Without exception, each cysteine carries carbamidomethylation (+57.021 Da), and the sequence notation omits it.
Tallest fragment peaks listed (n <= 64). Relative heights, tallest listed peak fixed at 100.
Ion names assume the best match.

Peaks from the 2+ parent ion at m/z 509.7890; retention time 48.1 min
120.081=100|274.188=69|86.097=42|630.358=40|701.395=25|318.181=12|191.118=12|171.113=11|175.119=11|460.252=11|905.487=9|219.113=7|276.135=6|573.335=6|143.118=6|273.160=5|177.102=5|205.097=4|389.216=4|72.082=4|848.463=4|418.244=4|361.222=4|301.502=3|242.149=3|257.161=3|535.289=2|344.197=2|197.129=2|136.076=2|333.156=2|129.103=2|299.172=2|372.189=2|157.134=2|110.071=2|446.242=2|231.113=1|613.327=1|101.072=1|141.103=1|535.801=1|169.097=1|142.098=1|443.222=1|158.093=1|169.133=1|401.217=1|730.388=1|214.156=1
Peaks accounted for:
y1	175.12
y2	274.19
y4	460.25
y5	573.34
y7	701.40
y8	848.46
y9	905.49
b2	171.11
b3	318.18
b4	389.22
b5	446.24
b7	630.36
y1-NH3	158.09
y2-NH3	257.16
y3-NH3	372.19
y4-NH3	443.22
y6-NH3	613.33
a2	143.12
a4	361.22
a5	418.24
int GF-CO	177.10
int FA-CO	191.12
int GF	205.10
int FA	219.11
int AGI	242.15
int GFA	276.14
int GFAG	333.16
immonium V	72.08
immonium L/I	86.10
immonium F	120.08
Interpretation: LGFAGIADVR (0.99)
Formula: C46H75N13O13
Error: +2.7 ppm
Intensity explained: 92%
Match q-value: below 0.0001
Protein: Phosphoribosylformylglycinamidine synthase subunit PurS (purS, A0ABY6I7Y1)
Position in protein: 29-38
Precursor neutral mass: 1017.563 Da

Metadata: Source organism: Streptomyces peucetius subsp. caesius. The peptides come from proteins digested with trypsin. Spectra were acquired by HCD fragmentation; the instrument was Q Exactive HF.